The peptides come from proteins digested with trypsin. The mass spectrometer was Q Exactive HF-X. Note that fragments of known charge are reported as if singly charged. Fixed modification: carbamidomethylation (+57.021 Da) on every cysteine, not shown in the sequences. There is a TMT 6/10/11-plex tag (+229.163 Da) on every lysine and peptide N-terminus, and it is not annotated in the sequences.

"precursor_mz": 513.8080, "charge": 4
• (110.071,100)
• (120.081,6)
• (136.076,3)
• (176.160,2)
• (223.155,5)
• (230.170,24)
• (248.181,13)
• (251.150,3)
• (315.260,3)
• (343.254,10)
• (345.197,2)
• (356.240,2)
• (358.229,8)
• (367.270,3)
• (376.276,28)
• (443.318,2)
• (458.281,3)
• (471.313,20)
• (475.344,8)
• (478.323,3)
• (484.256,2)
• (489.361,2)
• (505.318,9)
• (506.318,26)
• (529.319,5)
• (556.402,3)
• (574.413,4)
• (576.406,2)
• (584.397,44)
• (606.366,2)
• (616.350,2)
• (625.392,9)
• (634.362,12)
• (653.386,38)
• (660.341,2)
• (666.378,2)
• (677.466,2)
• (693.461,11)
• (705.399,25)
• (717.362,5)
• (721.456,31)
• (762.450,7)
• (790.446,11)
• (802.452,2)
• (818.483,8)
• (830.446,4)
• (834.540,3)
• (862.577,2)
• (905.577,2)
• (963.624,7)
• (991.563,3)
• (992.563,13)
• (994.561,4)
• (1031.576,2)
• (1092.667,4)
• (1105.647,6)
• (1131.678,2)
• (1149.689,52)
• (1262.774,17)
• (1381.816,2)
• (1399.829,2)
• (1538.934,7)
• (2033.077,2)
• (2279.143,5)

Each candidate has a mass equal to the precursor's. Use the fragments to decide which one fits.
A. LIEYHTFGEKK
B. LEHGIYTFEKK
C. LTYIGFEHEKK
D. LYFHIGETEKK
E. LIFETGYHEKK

D, which is LYFHIGETEKK. Matches among the b and y ions: 5 for A, 7 for B, 5 for C, 13 for D and 5 for E.

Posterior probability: 99%
Fragment annotation:
mz,ion
110.071,imm. H
120.081,imm. F
136.076,imm. Y
223.155,int(HI-CO)
230.170,tag ion
251.150,int(HI)
315.260,a1
343.254,b1
367.270,y2(2+)
376.276,y1
478.323,a2
506.318,b2
625.392,a3
653.386,b3
660.341,b9(2+)
762.450,a4
790.446,b4
862.577,y3
963.624,y4
1092.667,y5
1131.678,y6-H2O
1149.689,y6
1262.774,y7
1381.816,y8-H2O
1399.829,y8